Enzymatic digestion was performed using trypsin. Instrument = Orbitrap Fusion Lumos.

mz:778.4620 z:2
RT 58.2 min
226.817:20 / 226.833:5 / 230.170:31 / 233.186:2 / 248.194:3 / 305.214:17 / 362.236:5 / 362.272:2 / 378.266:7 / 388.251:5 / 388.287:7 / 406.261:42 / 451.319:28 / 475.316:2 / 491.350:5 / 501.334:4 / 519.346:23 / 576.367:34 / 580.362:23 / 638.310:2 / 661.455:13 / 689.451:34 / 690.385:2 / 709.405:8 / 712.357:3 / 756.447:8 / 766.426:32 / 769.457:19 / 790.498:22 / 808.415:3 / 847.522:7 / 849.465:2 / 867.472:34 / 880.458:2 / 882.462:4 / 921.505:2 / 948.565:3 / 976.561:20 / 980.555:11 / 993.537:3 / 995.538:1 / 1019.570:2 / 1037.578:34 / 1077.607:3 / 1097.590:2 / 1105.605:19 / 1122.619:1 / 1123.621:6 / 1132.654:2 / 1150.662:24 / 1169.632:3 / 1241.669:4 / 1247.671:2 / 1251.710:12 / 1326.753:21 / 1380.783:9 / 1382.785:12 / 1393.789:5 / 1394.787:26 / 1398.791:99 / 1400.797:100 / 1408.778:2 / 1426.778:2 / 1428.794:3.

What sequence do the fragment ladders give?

Precursor m/z 778.4620, charge 2+, neutral mass 1554.909 Da.

From the C-terminus, the y series, with water plus one proton (19.018) as its origin:
y1 451.319: +432.301 = K(+304.21)
y2 580.362: +129.043 = E
y3 709.405: +129.043 = E
y4 766.426: +57.021 = G
y5 867.472: +101.046 = T
y6 980.555: +113.083 = L/I
y7 1037.578: +57.023 = G
y8 1150.662: +113.084 = L/I
Delta (MH+ - last y): 405.25 = T with the terminal +304.21

b series, N-terminal end first, starting from the mass of a proton (1.007):
b1 406.261: +405.254 = T with the terminal +304.21
b2 519.346: +113.085 = L/I
b3 576.367: +57.021 = G
b4 689.451: +113.084 = L/I
b5 790.498: +101.047 = T
b6 847.522: +57.024 = G
b7 976.561: +129.039 = E
b8 1105.605: +129.044 = E
Last b ion to MH+ minus water: 432.30 = K(+304.21)

Record: peptide (+304.21)-TLGLTGEEK(+304.21), matched; mass 1554.911 Da, calculated. Note that the steps do not separate L from I.

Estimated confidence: 0.99
Fragment ions: 451.32: y1, 580.36: y2, 709.41: y3, 766.43: y4, 867.47: y5, 980.56: y6, 1037.58: y7, 1150.66: y8, 406.26: b1, 519.35: b2, 576.37: b3, 689.45: b4, 790.50: b5, 847.52: b6, 976.56: b7, 1105.61: b8, 849.47: y5-H2O, 1019.57: y7-H2O, 1132.65: y8-H2O, 501.33: b2-H2O, 378.27: a1, 491.35: a2, 661.46: a4, 948.57: a7, 1077.61: a8, 769.46: p-H2O²⁺, 305.21: cleaved tag